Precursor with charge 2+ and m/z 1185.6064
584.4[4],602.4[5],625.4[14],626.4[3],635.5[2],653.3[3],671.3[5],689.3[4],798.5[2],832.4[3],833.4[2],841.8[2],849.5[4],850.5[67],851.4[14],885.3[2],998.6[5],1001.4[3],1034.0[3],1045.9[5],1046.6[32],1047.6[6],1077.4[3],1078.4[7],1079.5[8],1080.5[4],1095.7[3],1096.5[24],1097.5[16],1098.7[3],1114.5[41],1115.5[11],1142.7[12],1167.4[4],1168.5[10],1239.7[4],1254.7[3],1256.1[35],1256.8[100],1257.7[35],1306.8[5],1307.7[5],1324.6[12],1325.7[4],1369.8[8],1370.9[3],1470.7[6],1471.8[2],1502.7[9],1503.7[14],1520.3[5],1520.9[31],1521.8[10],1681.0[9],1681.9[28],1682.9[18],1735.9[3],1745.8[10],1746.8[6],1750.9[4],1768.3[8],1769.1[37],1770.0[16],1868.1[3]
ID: SESAQVSPNTIPLPVPQPNTC[Carbamidomethyl]K[Label:13C(6)] [firm, 99%]
Backbone bonds with an ion: 9 of 21 | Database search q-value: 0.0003 | Protein: Fibulin-2 (Fbln2, P37889) | Protein positions: 653-674 | Neutral mass: 2369.198 Da | Stretches of unproven order: S1-A4, P8-T10, P12-L13, P14-V15, P16-Q17, P18-K22
What each peak is: 584.4 b6-H2O; 602.4 b6; 625.4 y5; 626.4 y5 iso1; 671.3 b7-H2O; 689.3 b7; 850.5 y7; 851.4 y7 iso1; 998.6 y18^2; 1001.4 b10; 1046.6 y9; 1047.6 y9 iso1; 1096.5 b11-H2O; 1097.5 b11-H2O iso1; 1114.5 b11; 1115.5 b11 iso1; 1239.7 y11-NH3; 1256.8 y11; 1257.7 y11 iso1; 1306.8 b13-H2O; 1307.7 b13-NH3; 1369.8 y12; 1370.9 y12 iso1; 1502.7 b15-H2O; 1520.9 b15; 1521.8 b15 iso1; 1681.9 y15; 1682.9 y15 iso1; 1750.9 y16-H2O; 1769.1 y16; 1770.0 y16 iso1; 1868.1 y17

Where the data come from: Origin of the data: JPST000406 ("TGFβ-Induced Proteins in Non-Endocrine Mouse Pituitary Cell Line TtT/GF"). In terms of species, the sample is from Mus musculus. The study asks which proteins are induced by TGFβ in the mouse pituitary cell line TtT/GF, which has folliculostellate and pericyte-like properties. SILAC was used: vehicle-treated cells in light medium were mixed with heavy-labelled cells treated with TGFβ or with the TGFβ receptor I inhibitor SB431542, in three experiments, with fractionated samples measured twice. Recorded for this sample: strain: TtT/GF; material: cultured cells; silac mix: vehicle (light) and TGFβ (heavy); fraction: fraction 10. The proteins were cleaved with trypsin. The experiment used LTQ Orbitrap as its mass spectrometer. Fragment tolerance: 0.5 m/z.